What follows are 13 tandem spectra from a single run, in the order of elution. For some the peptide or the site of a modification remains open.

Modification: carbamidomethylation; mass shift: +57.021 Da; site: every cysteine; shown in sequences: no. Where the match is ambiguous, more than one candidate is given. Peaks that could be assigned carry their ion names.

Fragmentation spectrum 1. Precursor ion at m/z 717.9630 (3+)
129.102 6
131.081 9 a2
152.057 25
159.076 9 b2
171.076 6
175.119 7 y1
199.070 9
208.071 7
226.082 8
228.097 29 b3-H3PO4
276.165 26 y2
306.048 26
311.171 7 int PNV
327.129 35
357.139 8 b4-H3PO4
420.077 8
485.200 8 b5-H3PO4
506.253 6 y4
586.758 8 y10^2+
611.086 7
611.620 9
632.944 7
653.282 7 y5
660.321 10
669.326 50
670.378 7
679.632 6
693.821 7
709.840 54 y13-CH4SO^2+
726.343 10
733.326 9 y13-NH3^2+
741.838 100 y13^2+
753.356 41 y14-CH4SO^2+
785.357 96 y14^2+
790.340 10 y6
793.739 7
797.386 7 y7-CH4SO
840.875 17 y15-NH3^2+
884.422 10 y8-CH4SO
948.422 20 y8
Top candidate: SAS[+79.9663]EQSPNVSHSAHM[+15.9949]TETR
Est. probability: 85%
Competing matches: S[+79.9663]ASEQSPNVSHSAHM[+15.9949]TETR, 10%
Same sequence; the site is what is uncertain.
Bonds covered: 10 of 18
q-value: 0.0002
Source protein: Transcription factor HIVEP3 (HIVEP3, Q5T1R4)
Location: 991-1009
Species: Homo sapiens

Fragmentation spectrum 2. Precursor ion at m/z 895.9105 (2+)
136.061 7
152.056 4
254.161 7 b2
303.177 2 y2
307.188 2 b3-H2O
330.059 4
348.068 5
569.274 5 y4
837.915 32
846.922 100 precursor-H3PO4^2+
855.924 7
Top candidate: RPAS[+79.9663]VSSSAAVEHEQR
Est. probability: 15%
Competing matches: RPASVSSS[+79.9663]AAVEHEQR, 15%; RPASVS[+79.9663]SSAAVEHEQR, 15%; RPASVSS[+79.9663]SAAVEHEQR, 15%; other, 40%
Same sequence; the site is what is uncertain.

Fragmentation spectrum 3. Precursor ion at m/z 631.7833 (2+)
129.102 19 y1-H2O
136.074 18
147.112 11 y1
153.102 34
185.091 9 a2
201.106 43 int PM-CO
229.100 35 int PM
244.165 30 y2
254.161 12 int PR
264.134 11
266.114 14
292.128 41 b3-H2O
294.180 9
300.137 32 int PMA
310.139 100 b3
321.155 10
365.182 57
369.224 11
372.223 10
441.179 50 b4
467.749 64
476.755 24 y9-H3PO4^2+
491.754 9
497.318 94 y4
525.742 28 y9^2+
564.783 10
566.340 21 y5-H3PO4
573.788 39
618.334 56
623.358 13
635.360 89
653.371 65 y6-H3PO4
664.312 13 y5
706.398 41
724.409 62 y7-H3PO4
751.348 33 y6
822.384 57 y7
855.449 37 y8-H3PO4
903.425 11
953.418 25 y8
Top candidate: [-17.0265]-QTPMASS[+79.9663]PRPK
Est. probability: 99%
Competing matches: none
Bonds covered: 8 of 10
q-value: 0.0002
Source protein: Heterochromatin protein 1-binding protein 3 (HP1BP3, Q5SSJ5)
Location: 150-160
Species: Homo sapiens

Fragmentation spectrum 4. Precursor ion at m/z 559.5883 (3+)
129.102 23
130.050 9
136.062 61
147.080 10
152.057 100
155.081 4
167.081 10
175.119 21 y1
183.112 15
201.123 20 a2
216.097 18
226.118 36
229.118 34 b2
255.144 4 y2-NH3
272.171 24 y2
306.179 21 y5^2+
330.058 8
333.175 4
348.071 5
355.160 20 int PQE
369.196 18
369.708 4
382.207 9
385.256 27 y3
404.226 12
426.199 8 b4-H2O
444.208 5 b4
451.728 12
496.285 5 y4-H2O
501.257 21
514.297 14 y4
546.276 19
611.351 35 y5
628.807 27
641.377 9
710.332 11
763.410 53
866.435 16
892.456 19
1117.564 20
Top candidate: LDSQPQETS[+79.9663]PELPR
Est. probability: 65%
Competing matches: LDSQPQET[+79.9663]SPELPR, 35%
Same sequence; the site is what is uncertain.
Source protein: TRAF-type zinc finger domain-containing protein 1 (TRAFD1, O14545)
Location: 407-420
Species: Homo sapiens

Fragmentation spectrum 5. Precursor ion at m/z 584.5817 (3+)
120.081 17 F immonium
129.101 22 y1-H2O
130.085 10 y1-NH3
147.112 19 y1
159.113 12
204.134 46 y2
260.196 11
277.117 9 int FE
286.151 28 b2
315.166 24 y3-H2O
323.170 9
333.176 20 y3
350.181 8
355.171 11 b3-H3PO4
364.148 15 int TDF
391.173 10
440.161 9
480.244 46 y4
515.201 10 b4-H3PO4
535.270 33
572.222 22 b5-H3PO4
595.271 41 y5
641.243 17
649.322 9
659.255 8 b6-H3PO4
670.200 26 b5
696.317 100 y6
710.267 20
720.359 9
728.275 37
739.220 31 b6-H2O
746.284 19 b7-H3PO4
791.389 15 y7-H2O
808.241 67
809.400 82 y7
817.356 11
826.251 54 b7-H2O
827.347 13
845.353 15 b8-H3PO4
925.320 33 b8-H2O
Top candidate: RES[+79.9663]CGSSVLTDFEGK
Est. probability: 99%
Competing matches: none
Bonds covered: 9 of 14
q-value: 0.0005
Source protein: Zinc finger protein 185 (ZNF185, O15231)
Location: 463-477
Species: Homo sapiens

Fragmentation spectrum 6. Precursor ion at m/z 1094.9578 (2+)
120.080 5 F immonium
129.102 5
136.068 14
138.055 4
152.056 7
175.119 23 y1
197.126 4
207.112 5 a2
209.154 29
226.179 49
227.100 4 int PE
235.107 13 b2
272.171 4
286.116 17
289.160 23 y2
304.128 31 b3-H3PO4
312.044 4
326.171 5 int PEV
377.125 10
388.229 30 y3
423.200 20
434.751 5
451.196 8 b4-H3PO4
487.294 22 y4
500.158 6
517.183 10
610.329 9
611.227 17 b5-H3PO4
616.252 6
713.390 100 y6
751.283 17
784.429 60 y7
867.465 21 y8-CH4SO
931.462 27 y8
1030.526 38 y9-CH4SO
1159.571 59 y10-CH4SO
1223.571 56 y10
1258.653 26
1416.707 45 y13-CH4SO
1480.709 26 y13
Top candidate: AYS[+79.9663]FCGTVEYM[+15.9949]APEVVNR
Est. probability: 99%
Competing matches: none
Bonds covered: 10 of 17
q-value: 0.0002

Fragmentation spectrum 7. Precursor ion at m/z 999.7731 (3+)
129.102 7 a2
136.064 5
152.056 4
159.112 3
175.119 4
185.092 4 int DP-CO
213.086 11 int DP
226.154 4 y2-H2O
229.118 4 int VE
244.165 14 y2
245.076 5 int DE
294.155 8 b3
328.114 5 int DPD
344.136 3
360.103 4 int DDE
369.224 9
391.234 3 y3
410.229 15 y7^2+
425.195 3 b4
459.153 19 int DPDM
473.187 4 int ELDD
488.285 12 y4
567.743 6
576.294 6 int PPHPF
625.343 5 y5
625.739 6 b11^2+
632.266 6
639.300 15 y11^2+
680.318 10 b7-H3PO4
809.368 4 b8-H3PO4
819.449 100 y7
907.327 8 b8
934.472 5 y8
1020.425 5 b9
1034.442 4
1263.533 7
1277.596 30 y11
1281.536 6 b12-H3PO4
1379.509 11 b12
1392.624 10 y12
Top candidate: VGHMS[+79.9663]SVELDDELLDPDMDPPHPFPK
Est. probability: 55%
Competing matches: VGHMSS[+79.9663]VELDDELLDPDMDPPHPFPK, 45%
Same sequence; the site is what is uncertain.
Source protein: H(+)/Cl(-) exchange transporter 7 (CLCN7, P51798)
Location: 56-81
Species: Homo sapiens

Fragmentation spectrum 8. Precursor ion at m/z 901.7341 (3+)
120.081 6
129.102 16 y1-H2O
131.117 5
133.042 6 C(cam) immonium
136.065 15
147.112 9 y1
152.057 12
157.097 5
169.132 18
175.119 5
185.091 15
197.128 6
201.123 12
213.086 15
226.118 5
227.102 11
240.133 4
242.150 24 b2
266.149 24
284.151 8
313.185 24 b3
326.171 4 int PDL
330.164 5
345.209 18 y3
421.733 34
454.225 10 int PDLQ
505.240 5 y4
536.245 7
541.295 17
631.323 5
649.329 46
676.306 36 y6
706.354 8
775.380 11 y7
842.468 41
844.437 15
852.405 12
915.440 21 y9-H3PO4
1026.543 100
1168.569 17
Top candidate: IQALQTACPDLQLS[+79.9663]AAS[+79.9663]VGNCPTK
Est. probability: 80%
Competing matches: IQALQT[+79.9663]ACPDLQLSAAS[+79.9663]VGNCPTK, 5%
Same sequence; the site is what is uncertain.
Source protein: Pericentriolar material 1 protein (PCM1, Q15154)
Location: 763-786
Species: Homo sapiens

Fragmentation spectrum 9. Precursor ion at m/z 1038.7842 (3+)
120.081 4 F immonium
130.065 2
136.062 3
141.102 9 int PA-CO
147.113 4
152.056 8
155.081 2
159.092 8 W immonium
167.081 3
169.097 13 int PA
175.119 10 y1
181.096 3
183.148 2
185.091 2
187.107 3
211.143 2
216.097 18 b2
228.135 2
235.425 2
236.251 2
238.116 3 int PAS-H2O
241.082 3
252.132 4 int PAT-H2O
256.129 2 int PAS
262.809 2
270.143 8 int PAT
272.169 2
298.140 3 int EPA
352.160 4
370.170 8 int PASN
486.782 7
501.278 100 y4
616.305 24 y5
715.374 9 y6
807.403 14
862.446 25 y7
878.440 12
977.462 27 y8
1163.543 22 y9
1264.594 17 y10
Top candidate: SQMST[+79.9663]PTLEEEPASNPATWDFVDPTQR
Est. probability: 40%
Competing matches: SQMS[+79.9663]TPTLEEEPASNPATWDFVDPTQR, 25%; SQMSTPTLEEEPAS[+79.9663]NPATWDFVDPTQR, 20%; SQMSTPT[+79.9663]LEEEPASNPATWDFVDPTQR, 5%
Same sequence; the site is what is uncertain.
Source protein: Mediator of RNA polymerase II transcription subunit 13-like (MED13L, Q71F56)
Location: 394-420
Species: Homo sapiens

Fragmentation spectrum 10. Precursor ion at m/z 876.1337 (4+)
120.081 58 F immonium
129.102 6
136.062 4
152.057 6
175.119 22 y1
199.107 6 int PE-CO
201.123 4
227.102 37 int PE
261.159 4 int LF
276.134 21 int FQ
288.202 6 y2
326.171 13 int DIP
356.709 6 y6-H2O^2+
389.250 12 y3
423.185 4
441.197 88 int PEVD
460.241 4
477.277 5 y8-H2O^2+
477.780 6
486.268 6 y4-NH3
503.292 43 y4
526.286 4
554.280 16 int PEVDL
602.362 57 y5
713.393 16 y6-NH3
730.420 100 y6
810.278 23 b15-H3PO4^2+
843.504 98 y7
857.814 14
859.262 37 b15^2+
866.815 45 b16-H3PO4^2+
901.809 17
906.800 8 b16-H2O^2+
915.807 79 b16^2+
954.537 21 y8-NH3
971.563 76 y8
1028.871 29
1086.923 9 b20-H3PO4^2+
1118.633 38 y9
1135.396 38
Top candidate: KTS[+79.9663]DDGGDS[+79.9663]PEHDTDIPEVDLFQLQVNTLR
Est. probability: 40%
Competing matches: KT[+79.9663]SDDGGDS[+79.9663]PEHDTDIPEVDLFQLQVNTLR, 35%; KTSDDGGDS[+79.9663]PEHDT[+79.9663]DIPEVDLFQLQVNTLR, 5%; KT[+79.9663]S[+79.9663]DDGGDSPEHDTDIPEVDLFQLQVNTLR, 5%; other, 15%
Same sequence; the site is what is uncertain.
Source protein: Histone deacetylase complex subunit SAP30L (SAP30L, Q9HAJ7)
Location: 91-120
Species: Homo sapiens

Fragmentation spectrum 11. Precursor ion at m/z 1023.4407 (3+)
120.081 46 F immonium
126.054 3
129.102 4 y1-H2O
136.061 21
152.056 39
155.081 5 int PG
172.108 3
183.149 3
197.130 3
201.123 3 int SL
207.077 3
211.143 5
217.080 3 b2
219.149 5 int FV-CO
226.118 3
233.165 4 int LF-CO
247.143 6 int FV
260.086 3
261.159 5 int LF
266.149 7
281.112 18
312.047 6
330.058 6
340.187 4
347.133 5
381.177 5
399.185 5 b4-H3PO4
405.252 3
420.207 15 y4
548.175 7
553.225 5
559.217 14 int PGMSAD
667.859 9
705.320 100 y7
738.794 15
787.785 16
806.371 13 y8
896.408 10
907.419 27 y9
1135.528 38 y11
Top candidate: ESLS[+79.9663]GDTGSLSCDNALFVIDTTPGMSADK
Est. probability: 35%
Competing matches: ESLSGDTGS[+79.9663]LSCDNALFVIDTTPGMSADK, 20%; ESLSGDTGSLS[+79.9663]CDNALFVIDTTPGMSADK, 15%; ESLSGDT[+79.9663]GSLSCDNALFVIDTTPGMSADK, 10%; other, 20%
Same sequence; the site is what is uncertain.

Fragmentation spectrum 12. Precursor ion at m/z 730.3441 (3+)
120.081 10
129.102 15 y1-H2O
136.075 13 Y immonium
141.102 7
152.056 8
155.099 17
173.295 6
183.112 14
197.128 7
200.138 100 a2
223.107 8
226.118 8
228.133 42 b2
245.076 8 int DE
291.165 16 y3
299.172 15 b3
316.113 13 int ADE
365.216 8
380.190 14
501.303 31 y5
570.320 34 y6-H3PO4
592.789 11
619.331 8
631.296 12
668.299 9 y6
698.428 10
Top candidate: NLADEIESYMNLKS[+79.9663]PLGSK
Est. probability: 90%
Competing matches: none
Bonds covered: 5 of 18
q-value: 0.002
Source protein: DENN domain-containing protein 4C (DENND4C, Q5VZ89)
Location: 1231-1249
Species: Homo sapiens

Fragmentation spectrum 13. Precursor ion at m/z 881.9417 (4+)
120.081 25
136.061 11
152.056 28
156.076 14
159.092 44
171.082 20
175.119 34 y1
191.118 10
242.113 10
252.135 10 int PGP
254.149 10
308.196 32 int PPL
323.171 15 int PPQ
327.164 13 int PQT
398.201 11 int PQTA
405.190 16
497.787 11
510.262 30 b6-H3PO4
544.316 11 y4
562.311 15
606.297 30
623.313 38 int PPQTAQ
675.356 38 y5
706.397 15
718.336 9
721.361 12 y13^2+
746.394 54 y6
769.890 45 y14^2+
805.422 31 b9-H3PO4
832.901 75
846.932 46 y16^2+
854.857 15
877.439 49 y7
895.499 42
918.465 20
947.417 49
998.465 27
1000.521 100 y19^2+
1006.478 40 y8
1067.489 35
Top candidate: AAGQVT[+79.9663]PPTPPQTAQPPLPGPPPAAVEMAMQIQR
Est. probability: 75%
Competing matches: AAGQVTPPT[+79.9663]PPQTAQPPLPGPPPAAVEMAMQIQR, 15%
Same sequence; the site is what is uncertain.
Source protein: Histone acetyltransferase p300 (EP300, Q09472)
Location: 1901-1934
Species: Homo sapiens

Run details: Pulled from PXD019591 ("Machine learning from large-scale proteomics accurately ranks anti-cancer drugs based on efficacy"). Organism: Homo sapiens. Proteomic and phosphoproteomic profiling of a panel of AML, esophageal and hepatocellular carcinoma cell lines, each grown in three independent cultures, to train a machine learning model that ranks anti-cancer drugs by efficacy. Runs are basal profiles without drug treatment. Sample details: material: cancer cell line. Protease used: trypsin. The spectra were recorded on Q Exactive Plus.